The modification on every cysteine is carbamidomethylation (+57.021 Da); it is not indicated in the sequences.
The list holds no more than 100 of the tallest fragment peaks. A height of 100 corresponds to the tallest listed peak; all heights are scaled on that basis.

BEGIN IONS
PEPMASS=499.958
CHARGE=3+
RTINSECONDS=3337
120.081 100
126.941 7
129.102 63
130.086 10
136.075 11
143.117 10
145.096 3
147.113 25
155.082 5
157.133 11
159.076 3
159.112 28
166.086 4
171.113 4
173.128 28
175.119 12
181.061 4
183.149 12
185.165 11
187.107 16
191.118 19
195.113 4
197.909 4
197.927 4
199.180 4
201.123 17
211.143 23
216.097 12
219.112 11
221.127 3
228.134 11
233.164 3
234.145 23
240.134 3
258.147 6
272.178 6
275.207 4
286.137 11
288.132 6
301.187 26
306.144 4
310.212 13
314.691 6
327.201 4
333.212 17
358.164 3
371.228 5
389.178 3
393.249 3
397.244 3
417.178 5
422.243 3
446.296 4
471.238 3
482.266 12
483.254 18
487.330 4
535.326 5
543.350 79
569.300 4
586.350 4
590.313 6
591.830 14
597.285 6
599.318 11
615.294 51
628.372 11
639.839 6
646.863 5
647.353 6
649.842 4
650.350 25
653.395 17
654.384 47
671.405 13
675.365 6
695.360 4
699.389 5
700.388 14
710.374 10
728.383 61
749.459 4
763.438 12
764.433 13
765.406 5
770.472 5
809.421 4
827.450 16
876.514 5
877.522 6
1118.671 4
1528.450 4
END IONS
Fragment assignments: 543.35 y5; 129.10 y1-H2O; 728.38 b6; 615.29 b5; 654.38 y6-NH3; 147.11 y1; 234.15 y2; 333.21 y3; 653.40 y6-H2O; 827.45 b7; 700.39 a6; 671.41 y6; 310.21 internal PIV; 482.27 b4-H2O; 130.09 y1-NH3; 710.37 b6-H2O; 272.18 y5(2+); 597.29 b5-H2O; 258.15 b2; 371.23 b3; 770.47 y7; 327.20 y6-H2O(2+); 446.30 y4; 397.24 internal PIVS; 240.13 b2-H2O
Candidate peptides:
- KELEDIVQPIVSK	45%
- KELEDIVQPLVSK	45%
The I/L forms fit the peaks equally well.

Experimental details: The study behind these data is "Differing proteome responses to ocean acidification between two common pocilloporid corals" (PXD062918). Species of origin: Stylophora pistillata. Recorded for this sample: material: whole body tissue; treatment: seawater pCO2 ~940 ppm; time: 62 days; medium: seawater at 28 C; method: Q Exactive HF, label-free. For digestion, trypsin was used. Fragmentation technique: HCD.